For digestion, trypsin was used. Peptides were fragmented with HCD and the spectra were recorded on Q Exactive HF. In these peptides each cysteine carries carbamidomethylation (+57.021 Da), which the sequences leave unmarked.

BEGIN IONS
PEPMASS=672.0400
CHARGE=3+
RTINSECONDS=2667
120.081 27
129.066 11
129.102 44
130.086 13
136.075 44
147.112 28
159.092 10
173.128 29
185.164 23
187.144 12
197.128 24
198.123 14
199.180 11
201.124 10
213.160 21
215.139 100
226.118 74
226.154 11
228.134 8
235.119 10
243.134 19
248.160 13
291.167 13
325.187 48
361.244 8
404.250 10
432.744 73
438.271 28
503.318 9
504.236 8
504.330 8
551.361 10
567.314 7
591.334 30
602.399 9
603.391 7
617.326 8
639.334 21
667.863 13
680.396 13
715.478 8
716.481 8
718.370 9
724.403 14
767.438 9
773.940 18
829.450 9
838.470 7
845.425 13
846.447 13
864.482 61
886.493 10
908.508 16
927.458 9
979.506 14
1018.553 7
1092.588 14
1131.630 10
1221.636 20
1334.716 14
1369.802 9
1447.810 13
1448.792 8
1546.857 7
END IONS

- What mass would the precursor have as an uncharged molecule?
  By the relation M = (m/z − 1.00728) × 3, M is 2013.098 Da.

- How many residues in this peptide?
  Number of residues: 17.

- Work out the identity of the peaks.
  147.112	y1 +K
248.160	y2 +T
361.244	y3 +I
639.334	y5 +YD
864.482	y7 +PK
432.744	y7++
979.506	y8 +D
1092.588	y9 +L
1221.636	y10 +E
1334.716	y11 +I
667.863	y11++
1447.810	y12 +L
724.403	y12++
773.940	y13++ +V
886.493	y15++ +PQ
591.334	y15+++
243.134	b2 +EI
567.314	b5 +PQV
680.396	b6 +L
129.102	y1-H2O
130.086	y1-NH3
829.450	y14-NH3++
215.139	a2
185.164	internal VL-CO
198.123	internal PQ-CO
213.160	internal VL
226.118	internal PQ
226.154	internal PK
228.134	internal QV
325.187	internal PQV
438.271	internal IPQV
617.326	internal PKYDI
136.075	imm(Y)

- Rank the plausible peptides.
  EIPQVLIELDPKYDITK 0.99